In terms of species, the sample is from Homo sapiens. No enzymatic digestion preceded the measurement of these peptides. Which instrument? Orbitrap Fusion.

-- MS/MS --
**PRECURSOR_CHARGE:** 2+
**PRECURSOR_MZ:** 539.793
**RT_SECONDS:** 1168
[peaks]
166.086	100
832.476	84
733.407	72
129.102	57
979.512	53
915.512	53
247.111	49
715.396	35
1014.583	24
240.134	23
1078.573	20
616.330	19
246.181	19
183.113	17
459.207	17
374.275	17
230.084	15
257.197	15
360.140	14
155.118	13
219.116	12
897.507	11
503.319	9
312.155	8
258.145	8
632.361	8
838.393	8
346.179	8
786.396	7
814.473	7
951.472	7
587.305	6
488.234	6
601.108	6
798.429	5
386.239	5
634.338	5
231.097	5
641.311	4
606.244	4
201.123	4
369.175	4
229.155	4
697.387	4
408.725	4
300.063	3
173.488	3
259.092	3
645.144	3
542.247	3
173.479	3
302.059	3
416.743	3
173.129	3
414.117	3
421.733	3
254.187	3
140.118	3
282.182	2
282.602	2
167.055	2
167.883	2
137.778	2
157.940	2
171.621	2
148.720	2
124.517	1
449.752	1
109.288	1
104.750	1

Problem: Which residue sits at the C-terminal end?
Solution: Valine, written V.

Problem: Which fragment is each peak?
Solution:
mz,ion
246.181,y2
374.275,y3
503.319,y4
632.361,y5
733.407,y6
832.476,y7
416.743,y7^2
979.512,y8
247.111,b2
346.179,b3
229.155,y2-NH3
715.396,y6-H2O
814.473,y7-H2O
915.512,y8-CH4SO
183.113,b2-CH4SO
282.182,b3-CH4SO
641.311,b6-CH4SO
897.507,b8-CH4SO
219.116,a2
1078.573,precursor
173.129,VT-CO internal
201.123,VT internal
231.097,TE internal
240.134,EK-H2O internal
257.197,KK internal
258.145,EK internal
259.092,EE internal
360.140,TEE internal
386.239,EKK internal
459.207,VTEE internal
488.234,TEEK internal

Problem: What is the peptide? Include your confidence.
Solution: {"VM[Oxidation]VTEEKKV": "near certain"}

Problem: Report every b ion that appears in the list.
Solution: b2 and b3.